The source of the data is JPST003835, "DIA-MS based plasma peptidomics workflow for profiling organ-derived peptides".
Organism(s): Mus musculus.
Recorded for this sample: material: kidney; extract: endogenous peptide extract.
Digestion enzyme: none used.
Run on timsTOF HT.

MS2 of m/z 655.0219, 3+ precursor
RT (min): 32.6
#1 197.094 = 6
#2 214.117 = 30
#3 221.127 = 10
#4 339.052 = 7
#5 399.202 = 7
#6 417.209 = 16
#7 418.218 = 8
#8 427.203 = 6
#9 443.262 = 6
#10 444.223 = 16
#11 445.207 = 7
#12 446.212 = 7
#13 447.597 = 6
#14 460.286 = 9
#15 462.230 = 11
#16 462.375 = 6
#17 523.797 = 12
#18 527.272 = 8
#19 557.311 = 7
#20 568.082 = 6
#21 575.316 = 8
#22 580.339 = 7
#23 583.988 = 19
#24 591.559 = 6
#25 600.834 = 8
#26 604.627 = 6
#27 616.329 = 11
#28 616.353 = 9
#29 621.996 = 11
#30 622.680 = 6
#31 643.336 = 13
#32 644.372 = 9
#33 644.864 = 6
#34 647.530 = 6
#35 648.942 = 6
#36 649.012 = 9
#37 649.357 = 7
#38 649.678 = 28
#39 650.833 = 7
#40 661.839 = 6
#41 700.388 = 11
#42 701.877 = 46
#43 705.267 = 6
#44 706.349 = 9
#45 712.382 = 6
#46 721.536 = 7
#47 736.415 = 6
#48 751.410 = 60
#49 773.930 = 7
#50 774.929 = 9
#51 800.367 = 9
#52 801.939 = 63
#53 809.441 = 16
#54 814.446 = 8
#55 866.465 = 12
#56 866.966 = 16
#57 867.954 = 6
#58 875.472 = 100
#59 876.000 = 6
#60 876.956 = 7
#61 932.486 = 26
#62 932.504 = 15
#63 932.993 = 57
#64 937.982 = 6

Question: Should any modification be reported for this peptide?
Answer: No, none.

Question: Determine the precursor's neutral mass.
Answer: 1962.044 Da, which is the difference m/z − 1.00728 multiplied by 3.

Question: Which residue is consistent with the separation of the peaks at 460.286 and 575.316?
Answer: The separation is 115.030, consistent with aspartate (D) at residue mass 115.027.

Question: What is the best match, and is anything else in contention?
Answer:
1. VNFTVDQIRAIMDKKAN | secure

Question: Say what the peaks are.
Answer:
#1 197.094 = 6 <b2-NH3>
#2 214.117 = 30 <b2>
#3 221.127 = 10 <unassigned>
#4 339.052 = 7 <unassigned>
#5 399.202 = 7 <unassigned>
#6 417.209 = 16 <unassigned>
#7 418.218 = 8 <unassigned>
#8 427.203 = 6 <unassigned>
#9 443.262 = 6 <y4-NH3>
#10 444.223 = 16 <b4-H2O>
#11 445.207 = 7 <b4-NH3>
#12 446.212 = 7 <unassigned>
#13 447.597 = 6 <unassigned>
#14 460.286 = 9 <y4>
#15 462.230 = 11 <b4>
#16 462.375 = 6 <unassigned>
#17 523.797 = 12 <y9++>
#18 527.272 = 8 <unassigned>
#19 557.311 = 7 <y5-H2O>
#20 568.082 = 6 <unassigned>
#21 575.316 = 8 <y5>
#22 580.339 = 7 <y10++>
#23 583.988 = 19 <unassigned>
#24 591.559 = 6 <unassigned>
#25 600.834 = 8 <unassigned>
#26 604.627 = 6 <unassigned>
#27 616.329 = 11 <unassigned>
#28 616.353 = 9 <unassigned>
#29 621.996 = 11 <y16+++>
#30 622.680 = 6 <unassigned>
#31 643.336 = 13 <unassigned>
#32 644.372 = 9 <y11++>
#33 644.864 = 6 <unassigned>
#34 647.530 = 6 <unassigned>
#35 648.942 = 6 <unassigned>
#36 649.012 = 9 <precursor-H2O+++>
#37 649.357 = 7 <unassigned>
#38 649.678 = 28 <unassigned>
#39 650.833 = 7 <unassigned>
#40 661.839 = 6 <unassigned>
#41 700.388 = 11 <unassigned>
#42 701.877 = 46 <y12++>
#43 705.267 = 6 <unassigned>
#44 706.349 = 9 <y6>
#45 712.382 = 6 <unassigned>
#46 721.536 = 7 <unassigned>
#47 736.415 = 6 <unassigned>
#48 751.410 = 60 <y13++>
#49 773.930 = 7 <unassigned>
#50 774.929 = 9 <unassigned>
#51 800.367 = 9 <unassigned>
#52 801.939 = 63 <y14++>
#53 809.441 = 16 <unassigned>
#54 814.446 = 8 <unassigned>
#55 866.465 = 12 <y15-H2O++>
#56 866.966 = 16 <y15-NH3++>
#57 867.954 = 6 <unassigned>
#58 875.472 = 100 <y15++>
#59 876.000 = 6 <unassigned>
#60 876.956 = 7 <unassigned>
#61 932.486 = 26 <y16++>
#62 932.504 = 15 <unassigned>
#63 932.993 = 57 <y16++ isotope>
#64 937.982 = 6 <unassigned>